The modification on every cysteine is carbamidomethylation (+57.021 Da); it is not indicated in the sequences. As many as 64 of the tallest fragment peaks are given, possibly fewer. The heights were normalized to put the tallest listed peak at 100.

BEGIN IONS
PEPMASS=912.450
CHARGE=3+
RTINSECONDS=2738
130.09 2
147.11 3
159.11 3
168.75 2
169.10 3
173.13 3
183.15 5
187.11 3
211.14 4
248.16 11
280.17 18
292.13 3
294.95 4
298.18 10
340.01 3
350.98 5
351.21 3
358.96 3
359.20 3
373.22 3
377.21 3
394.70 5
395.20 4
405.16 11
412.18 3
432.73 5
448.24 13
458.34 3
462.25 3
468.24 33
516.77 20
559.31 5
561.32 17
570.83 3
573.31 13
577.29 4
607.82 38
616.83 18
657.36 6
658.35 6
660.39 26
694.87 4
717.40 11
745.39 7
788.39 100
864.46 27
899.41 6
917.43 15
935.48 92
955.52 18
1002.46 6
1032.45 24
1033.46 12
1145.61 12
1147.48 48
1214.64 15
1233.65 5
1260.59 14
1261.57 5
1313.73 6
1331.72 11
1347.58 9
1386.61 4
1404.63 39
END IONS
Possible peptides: {"[Acetyl]-LGQHVVGMAPLSVGSLDDEPGGEAETK": "high"}
PTMs: acetylation on the N-terminus | Chemical formula: C116H187N31O43S | Monoisotopic mass: 2734.3120 Da | Matched intensity: 80% | Protein match: Elongation factor Ts, mitochondrial (TSFM, P43897) | Position in protein: 256-282 | Protein's organism: Homo sapiens | Precursor neutral mass: 2734.328 Da | Residues the ladder does not order: L1-M8, P20-G22
Fragment assignments: 147.11 (y1), 248.16 (y2), 377.21 (y3), 448.24 (y4), 577.29 (y5), 788.39 (y8), 394.70 (y8^2+), 917.43 (y9), 1032.45 (y10), 1147.48 (y11), 1260.59 (y12), 1347.58 (y13), 1404.63 (y14), 864.46 (b8), 432.73 (b8^2+), 935.48 (b9), 468.24 (b9^2+), 516.77 (b10^2+), 1145.61 (b11), 573.31 (b11^2+), 616.83 (b12^2+), 1331.72 (b13), 694.87 (b14^2+), 130.09 (y1-NH3), 359.20 (y3-H2O), 899.41 (y9-H2O), 1386.61 (y14-H2O), 559.31 (b5-H2O), 1214.64 (b12-H2O), 607.82 (b12-H2O^2+), 1313.73 (b13-H2O), 657.36 (b13-H2O^2+), 159.11 (internal SV-CO), 169.10 (internal AP), 183.15 (internal PL-CO), 187.11 (internal SV), 211.14 (internal PL), 280.17 (internal PLS-H2O), 298.18 (internal PLS), 412.18 (internal PGGEA)

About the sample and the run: Biological source: Homo sapiens. Proteolysis was carried out with trypsin. MS2 fragmentation method: HCD.